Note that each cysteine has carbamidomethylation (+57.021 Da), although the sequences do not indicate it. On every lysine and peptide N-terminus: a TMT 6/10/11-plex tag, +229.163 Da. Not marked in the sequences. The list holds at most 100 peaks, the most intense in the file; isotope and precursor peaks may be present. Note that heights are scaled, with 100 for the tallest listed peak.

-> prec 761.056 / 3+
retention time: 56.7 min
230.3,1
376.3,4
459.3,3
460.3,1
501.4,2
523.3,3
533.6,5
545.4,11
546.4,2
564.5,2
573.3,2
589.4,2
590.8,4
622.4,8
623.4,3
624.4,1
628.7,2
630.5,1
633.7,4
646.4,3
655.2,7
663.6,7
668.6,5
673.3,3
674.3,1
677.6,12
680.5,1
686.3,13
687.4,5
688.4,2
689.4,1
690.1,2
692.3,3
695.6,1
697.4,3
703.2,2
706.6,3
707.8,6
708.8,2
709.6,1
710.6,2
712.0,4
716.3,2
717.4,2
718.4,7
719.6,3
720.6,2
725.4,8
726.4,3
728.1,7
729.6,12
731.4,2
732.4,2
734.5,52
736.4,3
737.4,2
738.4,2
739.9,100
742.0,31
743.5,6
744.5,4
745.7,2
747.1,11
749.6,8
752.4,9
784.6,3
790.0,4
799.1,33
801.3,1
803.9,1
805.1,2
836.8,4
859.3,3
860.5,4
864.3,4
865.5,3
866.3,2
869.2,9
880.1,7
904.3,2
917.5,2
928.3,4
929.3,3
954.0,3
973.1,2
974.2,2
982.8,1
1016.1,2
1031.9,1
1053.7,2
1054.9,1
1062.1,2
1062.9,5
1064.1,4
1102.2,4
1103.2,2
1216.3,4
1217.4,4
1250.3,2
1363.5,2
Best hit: SLDGASVNENHEIYM[+15.9949]K 99%
Modified residues: oxidation on M15
Elemental formula: C92[13C]8H159N23[15N]2O33S
Theoretical neutral mass: 2280.1462 Da
Matched intensity: 21%
Backbone bonds with an ion: 8 of 15
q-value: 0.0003
Observed mass: 2280.146 Da
Residues the ladder does not order: S1-D3, G4-A5, S6-V7, N8-H11
Peaks accounted for: 376.3: y1; 523.3: y2; 545.4: b3; 546.4: b3 isotope; 673.3: b5; 674.3: b5 isotope; 677.6: b11^2; 686.3: y3; 687.4: y3 isotope; 712.0: y9^2; 742.0: b12^2; 752.4: y10-H2O^2; 859.3: b7; 869.2: y13^2; 880.1: b14^2

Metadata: The sample was sourced from Homo sapiens. Experimental condition: run type: fraction series; material: hiPSC-derived pancreatic endocrine cells and adult pancreatic islets (mixed in TMT pool); extract: basic pH reversed-phase peptide fraction. The protease used was trypsin. Recorded with CID fragmentation (instrument: Orbitrap Fusion). Fragment masses are of low resolution, good to about 0.5 m/z.